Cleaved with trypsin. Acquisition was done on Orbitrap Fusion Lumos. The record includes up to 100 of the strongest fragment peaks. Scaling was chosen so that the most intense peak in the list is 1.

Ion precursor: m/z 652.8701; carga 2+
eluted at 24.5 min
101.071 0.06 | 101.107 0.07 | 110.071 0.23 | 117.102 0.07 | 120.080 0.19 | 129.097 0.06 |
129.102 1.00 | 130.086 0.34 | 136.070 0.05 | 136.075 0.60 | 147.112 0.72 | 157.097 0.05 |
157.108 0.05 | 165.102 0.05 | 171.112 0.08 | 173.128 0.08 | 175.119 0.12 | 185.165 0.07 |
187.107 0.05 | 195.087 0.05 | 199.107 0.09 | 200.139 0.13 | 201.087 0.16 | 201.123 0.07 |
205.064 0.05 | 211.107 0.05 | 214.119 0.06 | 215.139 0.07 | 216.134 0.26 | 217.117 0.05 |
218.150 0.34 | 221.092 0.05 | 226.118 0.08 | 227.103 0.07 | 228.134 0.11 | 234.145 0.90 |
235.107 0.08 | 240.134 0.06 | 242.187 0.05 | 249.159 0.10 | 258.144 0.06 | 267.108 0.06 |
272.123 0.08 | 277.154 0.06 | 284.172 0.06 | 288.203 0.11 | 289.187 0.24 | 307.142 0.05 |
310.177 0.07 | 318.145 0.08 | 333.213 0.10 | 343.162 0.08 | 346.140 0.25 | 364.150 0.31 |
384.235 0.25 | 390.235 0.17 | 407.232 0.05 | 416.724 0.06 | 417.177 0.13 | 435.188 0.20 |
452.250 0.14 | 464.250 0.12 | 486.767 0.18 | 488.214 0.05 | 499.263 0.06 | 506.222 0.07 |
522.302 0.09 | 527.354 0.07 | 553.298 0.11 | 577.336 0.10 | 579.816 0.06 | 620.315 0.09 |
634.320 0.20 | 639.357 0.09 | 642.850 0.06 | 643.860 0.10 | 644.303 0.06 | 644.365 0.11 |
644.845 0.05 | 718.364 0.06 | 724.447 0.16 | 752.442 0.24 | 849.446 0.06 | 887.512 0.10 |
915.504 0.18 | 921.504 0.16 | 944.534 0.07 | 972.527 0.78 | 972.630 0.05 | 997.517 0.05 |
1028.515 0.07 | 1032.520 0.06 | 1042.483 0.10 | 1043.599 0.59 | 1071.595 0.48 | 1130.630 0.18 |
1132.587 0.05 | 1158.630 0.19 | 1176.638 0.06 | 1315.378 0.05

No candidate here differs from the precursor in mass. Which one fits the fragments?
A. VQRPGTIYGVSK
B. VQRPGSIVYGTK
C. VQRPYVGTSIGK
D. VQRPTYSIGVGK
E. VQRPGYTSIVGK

Candidate A, VQRPGTIYGVSK.

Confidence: almost certain, 99%
Peak identities: {"129.102": "y1-H2O", "234.145": "y2", "972.527": "b9", "147.112": "y1", "136.075": "Imm-Y", "1043.599": "a10", "1071.595": "b10", "130.086": "y1-NH3", "216.134": "y2-H2O", "384.235": "b3", "752.442": "b7", "1158.630": "b11", "915.504": "b8", "486.767": "b9++", "1130.630": "a11", "390.235": "y4", "921.504": "y9", "724.447": "a7", "452.250": "y9-H2O++", "200.139": "a2", "228.134": "b2", "553.298": "y5", "644.365": "precursor-H2O++ M+1", "887.512": "a8", "643.860": "precursor-H2O++", "249.159": "internal-IY-CO", "333.213": "y3", "639.357": "b6", "101.107": "Imm-K", "944.534": "a9", "215.139": "internal-TI", "579.816": "b11++", "277.154": "internal-IY", "101.071": "Imm-Q", "221.092": "internal-YG", "157.097": "internal-GV", "211.107": "b2-NH3", "217.117": "y2-NH3", "187.107": "internal-VS"}